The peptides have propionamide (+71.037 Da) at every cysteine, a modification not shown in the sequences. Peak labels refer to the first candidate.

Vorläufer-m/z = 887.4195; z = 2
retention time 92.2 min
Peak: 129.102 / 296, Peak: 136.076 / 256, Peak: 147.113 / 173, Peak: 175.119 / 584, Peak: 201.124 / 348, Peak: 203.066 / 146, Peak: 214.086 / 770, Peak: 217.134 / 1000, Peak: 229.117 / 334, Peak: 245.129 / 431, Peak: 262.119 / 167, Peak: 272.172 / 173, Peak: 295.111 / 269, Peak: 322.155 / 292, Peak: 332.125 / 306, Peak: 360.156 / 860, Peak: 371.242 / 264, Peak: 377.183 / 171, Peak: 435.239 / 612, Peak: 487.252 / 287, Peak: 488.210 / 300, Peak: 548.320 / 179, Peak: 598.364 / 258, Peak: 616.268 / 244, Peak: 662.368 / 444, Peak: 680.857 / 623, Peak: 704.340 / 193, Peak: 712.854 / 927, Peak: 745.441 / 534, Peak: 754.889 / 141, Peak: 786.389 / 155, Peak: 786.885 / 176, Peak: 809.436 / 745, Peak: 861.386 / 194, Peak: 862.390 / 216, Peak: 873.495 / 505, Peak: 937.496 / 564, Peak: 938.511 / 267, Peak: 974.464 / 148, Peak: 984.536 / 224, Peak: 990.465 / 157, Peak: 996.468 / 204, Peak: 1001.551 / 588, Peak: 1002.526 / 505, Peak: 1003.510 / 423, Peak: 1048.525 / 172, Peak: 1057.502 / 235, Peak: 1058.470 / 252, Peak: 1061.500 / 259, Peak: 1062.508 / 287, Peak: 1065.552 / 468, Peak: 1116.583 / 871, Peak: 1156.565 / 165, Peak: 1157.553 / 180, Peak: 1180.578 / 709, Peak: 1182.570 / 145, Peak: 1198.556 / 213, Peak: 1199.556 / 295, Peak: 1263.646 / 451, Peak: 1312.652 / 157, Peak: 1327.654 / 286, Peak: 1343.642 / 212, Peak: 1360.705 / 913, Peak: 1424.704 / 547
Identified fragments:
- y1, 175.119
- b2, 203.066
- y2, 322.155
- b3-H2O, 332.125
- int(PFD), 360.156
- y3-CH4SO, 371.242
- y3, 435.239
- y4, 548.320
- y5-CH4SO, 598.364
- y5, 662.368
- y11-CH4SO++, 680.857
- y11-NH3++, 704.340
- y11++, 712.854
- y6-CH4SO, 745.441
- y12++, 786.389
- y12++ isotope, 786.885
- y6, 809.436
- y7-CH4SO, 873.495
- y7, 937.496
- y8-CH4SO, 1001.551
- y8-NH3, 1048.525
- y8, 1065.552
- y9-CH4SO, 1116.583
- y9, 1180.578
- y10-CH4SO, 1263.646
- y10, 1327.654
- y11-CH4SO, 1360.705
- y11, 1424.704
Best match: DSFPFDQQFNILM(ox)R
Certainty: 99%
PTMs: oxidation on M13
Error: +3.0 ppm
Share of listed intensity explained: 57%
Cleavages seen: 12 of 13
Protein's organism: Homo sapiens
Precursor neutral mass: 1772.824 Da

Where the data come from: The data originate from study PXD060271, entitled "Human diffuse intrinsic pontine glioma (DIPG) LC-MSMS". Taxonomy: Homo sapiens. Whole cell lysates pulled down with anti-Flag affinity gel; eluates run on SDS-PAGE, Coomassie-stained, all bands excised and in-gel digested; LC-MS/MS on Q Exactive HF; proteins searched against human UniProt at 1% FDR. Protease: trypsin. Instrument and fragmentation method: Q Exactive HF, HCD.